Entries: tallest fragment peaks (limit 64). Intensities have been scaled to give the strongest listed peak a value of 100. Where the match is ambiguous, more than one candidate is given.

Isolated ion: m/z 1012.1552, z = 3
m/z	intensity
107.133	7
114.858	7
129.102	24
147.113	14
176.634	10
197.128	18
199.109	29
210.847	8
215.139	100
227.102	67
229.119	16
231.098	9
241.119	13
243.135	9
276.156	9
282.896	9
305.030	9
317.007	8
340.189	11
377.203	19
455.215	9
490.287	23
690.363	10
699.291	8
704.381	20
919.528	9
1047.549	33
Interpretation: no confident match
Precursor neutral mass: 3033.444 Da

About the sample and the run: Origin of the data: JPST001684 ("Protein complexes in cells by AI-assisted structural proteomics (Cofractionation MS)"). This one is from Bacillus subtilis subsp. subtilis str. 168. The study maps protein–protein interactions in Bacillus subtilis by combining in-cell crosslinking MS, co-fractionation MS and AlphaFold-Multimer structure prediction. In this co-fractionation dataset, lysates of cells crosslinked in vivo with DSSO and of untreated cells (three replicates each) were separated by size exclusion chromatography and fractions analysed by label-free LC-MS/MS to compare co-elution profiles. Sample conditions: strain: 168. Digestion of the proteins employed trypsin. Instrument used: Q Exactive.